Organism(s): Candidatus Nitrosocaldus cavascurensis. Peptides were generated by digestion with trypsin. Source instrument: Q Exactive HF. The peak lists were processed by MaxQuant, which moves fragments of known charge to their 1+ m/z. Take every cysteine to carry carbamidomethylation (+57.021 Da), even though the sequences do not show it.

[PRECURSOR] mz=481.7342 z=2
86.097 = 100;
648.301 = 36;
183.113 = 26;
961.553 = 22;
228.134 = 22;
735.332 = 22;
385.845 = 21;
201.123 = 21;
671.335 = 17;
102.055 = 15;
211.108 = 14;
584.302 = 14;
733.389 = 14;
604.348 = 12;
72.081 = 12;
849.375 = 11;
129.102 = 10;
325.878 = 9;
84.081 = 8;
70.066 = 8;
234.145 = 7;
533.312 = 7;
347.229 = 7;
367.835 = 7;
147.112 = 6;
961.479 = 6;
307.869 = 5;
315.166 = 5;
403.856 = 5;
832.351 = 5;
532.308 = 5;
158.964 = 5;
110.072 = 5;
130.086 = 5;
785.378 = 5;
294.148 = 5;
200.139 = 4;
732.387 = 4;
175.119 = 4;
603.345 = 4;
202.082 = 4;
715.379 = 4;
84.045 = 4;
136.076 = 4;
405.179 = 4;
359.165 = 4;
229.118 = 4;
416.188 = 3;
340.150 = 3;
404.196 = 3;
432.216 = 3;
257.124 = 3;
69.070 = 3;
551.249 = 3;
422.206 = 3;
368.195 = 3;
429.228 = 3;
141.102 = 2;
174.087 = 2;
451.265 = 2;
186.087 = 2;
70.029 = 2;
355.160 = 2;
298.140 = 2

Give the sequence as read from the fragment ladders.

Since the precursor at m/z 481.7342 has charge 2+, its neutral mass is 961.454 Da.

y ions: C-terminus first, starting mass water plus a proton (19.018):
y1 147.112: +128.094 = K
y2 294.148: +147.036 = M(+15.99)
y3 422.206: +128.058 = Q
y4 551.249: +129.043 = E
y5 648.301: +97.052 = P
y6 735.332: +87.031 = S
y7 849.375: +114.043 = N
From: last y ion; to: whole peptide (MH+); difference: 113.09 = L/I

b ladder, starting at 1.007 for a proton, read from the N-terminus:
b2 228.134: +227.127 = possibly A + R, or L/I + N, or Q + V
b3 315.166: +87.032 = S

INSPEQM[Oxidation]K is the matched peptide, and its calculated mass is 961.454 Da. The masses do not tell L from I, so that choice is not read from the ladders.

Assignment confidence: firm, 99%
Fragment assignments:
imm(L/I)	86.10
y5+	648.30
b2+	228.13
y6+	735.33
y6-CH4SO+	671.34
imm(E)	102.06
b2-NH3+	211.11
y5-CH4SO+	584.30
y7+	849.38
y1-H2O+	129.10
imm(K-NH3)	84.08
imm(P)	70.07
y1+	147.11
b3+	315.17
y7-NH3+	832.35
y1-NH3+	130.09
y7-CH4SO+	785.38
y2+	294.15
a2+	200.14
NS internal	202.08
imm(E-H2O)	84.05
y3-NH3+	405.18
y6-H2O++	359.17
y7-H2O++	416.19
y3-H2O+	404.20
y4+	551.25
y3+	422.21
NS-CO internal	174.09
PEQ internal	355.16
b3-NH3+	298.14